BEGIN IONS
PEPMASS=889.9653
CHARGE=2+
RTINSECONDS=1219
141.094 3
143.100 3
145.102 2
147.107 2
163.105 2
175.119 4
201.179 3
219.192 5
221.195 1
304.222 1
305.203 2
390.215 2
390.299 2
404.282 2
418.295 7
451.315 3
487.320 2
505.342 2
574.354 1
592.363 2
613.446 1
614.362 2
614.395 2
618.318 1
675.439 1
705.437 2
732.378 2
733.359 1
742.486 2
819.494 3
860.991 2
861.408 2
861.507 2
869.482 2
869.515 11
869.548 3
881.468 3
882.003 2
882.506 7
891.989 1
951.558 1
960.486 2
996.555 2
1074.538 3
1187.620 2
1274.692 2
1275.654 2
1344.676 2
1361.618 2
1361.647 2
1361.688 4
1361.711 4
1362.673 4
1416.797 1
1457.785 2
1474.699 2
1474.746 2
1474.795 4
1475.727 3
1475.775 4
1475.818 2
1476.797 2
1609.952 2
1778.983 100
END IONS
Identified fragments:
175.119,y1 +R
390.215,y3 +TN
618.318,y5 +VE
732.378,y6 +N
861.408,y7 +E
960.486,y8 +V
1074.538,y9 +N
1187.620,y10 +I
1361.647,y12 +SS
418.295,b1 +[iTRAQ8plex]-L
592.363,b3 +SS
705.437,b4 +I
819.494,b5 +N
487.320,b2-H2O
574.354,b3-H2O
390.299,a1
881.468,p-NH3^2+
Proposed peptide: [iTRAQ8plex]-LSSINVENVETNR
Conf.: 0.99
Formula: C67[13C]7H127N22[15N]O27
Calculated mass: 1777.9477 Da
Mass error: -17.8 ppm
Bond coverage: 9 of 12
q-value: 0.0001
From protein: Fructose-bisphosphate aldolase (Ahy_A07g032979, T2B9M0)
Species: Arachis hypogaea

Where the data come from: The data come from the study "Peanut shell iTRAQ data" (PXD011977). The specimen is from Arachis hypogaea. Sample conditions: run type: fraction series; material: shell; extract: high-pH reversed-phase peptide fraction; itraq channels: mixed treatment conditions. Proteolysis was carried out with trypsin. Acquisition instrument: TripleTOF 5600.